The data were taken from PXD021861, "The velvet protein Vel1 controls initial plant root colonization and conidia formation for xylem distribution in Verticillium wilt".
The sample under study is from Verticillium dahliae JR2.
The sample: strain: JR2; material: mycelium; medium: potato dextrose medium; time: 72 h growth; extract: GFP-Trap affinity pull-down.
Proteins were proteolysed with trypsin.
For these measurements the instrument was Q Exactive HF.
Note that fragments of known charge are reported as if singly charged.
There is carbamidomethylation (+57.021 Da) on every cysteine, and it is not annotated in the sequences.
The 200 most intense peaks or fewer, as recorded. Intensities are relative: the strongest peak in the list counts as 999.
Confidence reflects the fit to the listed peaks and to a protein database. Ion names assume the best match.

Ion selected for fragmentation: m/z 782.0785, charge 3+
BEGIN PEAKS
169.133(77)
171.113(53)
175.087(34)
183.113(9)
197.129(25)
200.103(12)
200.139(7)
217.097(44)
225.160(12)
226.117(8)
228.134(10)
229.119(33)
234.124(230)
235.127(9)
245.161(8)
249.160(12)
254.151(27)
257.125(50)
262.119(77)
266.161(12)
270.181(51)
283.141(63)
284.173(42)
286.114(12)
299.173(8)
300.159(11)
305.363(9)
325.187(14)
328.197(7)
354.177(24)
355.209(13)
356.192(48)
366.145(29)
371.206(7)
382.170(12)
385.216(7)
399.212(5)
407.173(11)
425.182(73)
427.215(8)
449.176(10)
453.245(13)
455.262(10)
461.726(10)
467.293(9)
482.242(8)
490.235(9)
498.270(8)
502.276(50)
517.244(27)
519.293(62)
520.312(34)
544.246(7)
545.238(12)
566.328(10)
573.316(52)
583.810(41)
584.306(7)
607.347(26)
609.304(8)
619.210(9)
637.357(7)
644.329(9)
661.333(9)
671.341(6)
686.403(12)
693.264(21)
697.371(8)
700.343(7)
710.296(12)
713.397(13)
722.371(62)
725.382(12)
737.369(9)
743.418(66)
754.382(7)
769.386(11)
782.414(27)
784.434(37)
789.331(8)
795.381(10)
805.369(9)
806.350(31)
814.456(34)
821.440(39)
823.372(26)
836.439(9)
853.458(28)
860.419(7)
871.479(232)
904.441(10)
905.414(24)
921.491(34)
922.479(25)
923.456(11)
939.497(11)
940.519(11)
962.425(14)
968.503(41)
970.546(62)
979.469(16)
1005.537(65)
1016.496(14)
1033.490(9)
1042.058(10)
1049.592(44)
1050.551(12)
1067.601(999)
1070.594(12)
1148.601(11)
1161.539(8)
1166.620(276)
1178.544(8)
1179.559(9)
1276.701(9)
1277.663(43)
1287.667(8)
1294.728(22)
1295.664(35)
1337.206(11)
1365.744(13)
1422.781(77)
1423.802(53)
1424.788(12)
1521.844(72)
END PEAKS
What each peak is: 284.173 [y2], 355.209 [y3], 502.276 [y4], 573.316 [y5], 686.403 [y6], 743.418 [y7], 814.456 [y8], 871.479 [y9], 970.546 [y10], 1067.601 [y11], 1294.728 [y13], 1422.781 [y15], 1521.844 [y16], 1042.058 [y22++], 262.119 [b2], 425.182 [b3], 710.296 [b7], 823.372 [b8], 979.469 [b10], 1178.544 [b12], 266.161 [y2-H2O], 407.173 [b3-H2O], 693.264 [b7-NH3], 805.369 [b8-H2O], 806.350 [b8-NH3], 904.441 [b9-H2O], 905.414 [b9-NH3], 962.425 [b10-NH3], 1161.539 [b12-NH3], 234.124 [a2], 795.381 [a8], 169.133 [int. VP-CO], 171.113 [int. GI], 197.129 [int. VP], 200.103 [int. AQ], 200.139 [int. QV-CO], 228.134 [int. QV], 254.151 [int. PVG], 257.125 [int. GAQ], 270.181 [int. GIV], 286.114 [int. GGNG], 299.173 [int. AQV], 325.187 [int. QVP], 356.192 [int. VGAQ], 235.127 [a2 isotope]
Suggested sequence: NFYGGNGIVGAQVPVGAGLAFAHK 0.99
Calculated mass: 2343.2124 Da | Mass error: +0.5 ppm | Cleavages seen: 18 of 23 | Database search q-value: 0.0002 | Species: Verticillium dahliae | Observed mass: 2343.214 Da